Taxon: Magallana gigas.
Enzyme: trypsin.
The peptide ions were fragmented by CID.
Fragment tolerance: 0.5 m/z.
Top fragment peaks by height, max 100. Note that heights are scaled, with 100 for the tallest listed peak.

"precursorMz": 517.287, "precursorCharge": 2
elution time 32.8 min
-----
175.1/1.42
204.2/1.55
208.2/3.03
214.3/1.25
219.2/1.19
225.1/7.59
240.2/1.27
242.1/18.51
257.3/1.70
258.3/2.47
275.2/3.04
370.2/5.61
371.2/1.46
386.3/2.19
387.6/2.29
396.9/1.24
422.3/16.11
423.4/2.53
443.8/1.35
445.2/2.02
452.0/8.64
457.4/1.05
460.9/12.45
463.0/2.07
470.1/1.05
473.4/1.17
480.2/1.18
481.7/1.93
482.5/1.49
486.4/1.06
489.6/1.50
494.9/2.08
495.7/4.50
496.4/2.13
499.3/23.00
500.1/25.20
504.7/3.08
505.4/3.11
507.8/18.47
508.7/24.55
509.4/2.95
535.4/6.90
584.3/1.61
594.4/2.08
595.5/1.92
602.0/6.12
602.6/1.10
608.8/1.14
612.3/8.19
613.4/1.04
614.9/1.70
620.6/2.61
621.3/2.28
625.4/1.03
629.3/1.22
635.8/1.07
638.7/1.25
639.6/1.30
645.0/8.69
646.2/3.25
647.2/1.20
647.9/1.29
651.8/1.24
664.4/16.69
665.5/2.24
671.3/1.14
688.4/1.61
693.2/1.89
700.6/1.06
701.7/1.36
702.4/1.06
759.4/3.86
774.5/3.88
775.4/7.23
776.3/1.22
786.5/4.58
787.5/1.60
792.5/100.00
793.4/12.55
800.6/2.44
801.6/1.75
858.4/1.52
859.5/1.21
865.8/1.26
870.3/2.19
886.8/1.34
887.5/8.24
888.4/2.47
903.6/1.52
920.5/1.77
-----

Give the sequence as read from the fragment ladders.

From precursor m/z 517.287 and charge 2+, the neutral mass comes to 1032.559 Da.

From a start of water plus a proton (19.018), the y ions read from the C-terminal end:
y2 275.2: +256.2 = maybe K/Q + K/Q
y3 422.3: +147.1 = F
y4 535.4: +113.1 = L/I
y5 664.4: +129.0 = E
y6 792.5: +128.1 = K/Q
Subtracting the last y ion from MH+: 241.1 = a gap that may be K/Q + L/I (this step gives no order)

The b series is read from the N-terminus and starts from a proton (1.007):
b2 242.1: +241.1 = a gap that may be K/Q + L/I (this step gives no order)
b3 370.2: +128.1 = K/Q
b4 499.3: +129.1 = E
b5 612.3: +113.0 = L/I
b6 759.4: +147.1 = F
b7 887.5: +128.1 = K/Q
MH+ less water exceeds the last b ion by 128.1, corresponding to K/Q

What the steps support is (241.1 Da)(K/Q)ELF(K/Q)(K/Q); they leave the rest open. Each L may be isoleucine.

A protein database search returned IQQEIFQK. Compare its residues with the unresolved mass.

Gap 241.1 -> IQ (241.143)
Calculated mass 1032.560 Da; observed 1032.559 Da.

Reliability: very high
Peak labels:
225.1: b2-NH3
242.1: b2
275.2: y2
370.2: b3
371.2: b3+i
422.3: y3
423.4: y3+i
452.0: y7-H2O²⁺
460.9: y7²⁺
499.3: b4
535.4: y4
594.4: b5-H2O
612.3: b5
613.4: b5+i
664.4: y5
665.5: y5+i
759.4: b6
774.5: y6-H2O
775.4: y6-NH3
776.3: y6-NH3+i
792.5: y6
793.4: y6+i
887.5: b7
888.4: b7+i